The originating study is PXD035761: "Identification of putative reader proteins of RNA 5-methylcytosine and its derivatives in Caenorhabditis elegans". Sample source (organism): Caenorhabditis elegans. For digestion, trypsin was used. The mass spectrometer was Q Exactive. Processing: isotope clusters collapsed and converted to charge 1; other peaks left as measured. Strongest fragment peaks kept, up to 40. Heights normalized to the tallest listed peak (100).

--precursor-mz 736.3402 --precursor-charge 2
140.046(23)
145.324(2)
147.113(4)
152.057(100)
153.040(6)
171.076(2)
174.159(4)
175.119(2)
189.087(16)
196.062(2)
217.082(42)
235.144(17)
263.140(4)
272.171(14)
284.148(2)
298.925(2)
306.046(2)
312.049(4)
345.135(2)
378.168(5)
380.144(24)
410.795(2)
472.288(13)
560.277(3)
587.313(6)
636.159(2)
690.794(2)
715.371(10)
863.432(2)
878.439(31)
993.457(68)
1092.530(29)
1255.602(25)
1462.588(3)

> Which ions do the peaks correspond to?
y1 = 175.12; y2 = 272.17; y4 = 472.29; y5 = 587.31; y6 = 715.37; y7 = 878.44; y8 = 993.46; y9 = 1092.53; y10 = 1255.60; b2 = 217.08; b3 = 380.14; a2 = 189.09; int YV-28 = 235.14; int YV = 263.14; int YVD = 378.17

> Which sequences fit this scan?
- SEYVDYQDSLPR, near certain, 99%

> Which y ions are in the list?
y1, y2, y4, y5, y6, y7, y8, y9 and y10.

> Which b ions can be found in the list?
b2 and b3.

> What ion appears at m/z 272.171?
The peak at m/z 272.171 is the ion y2, which here means the last 2 residues (PR), charge 1+.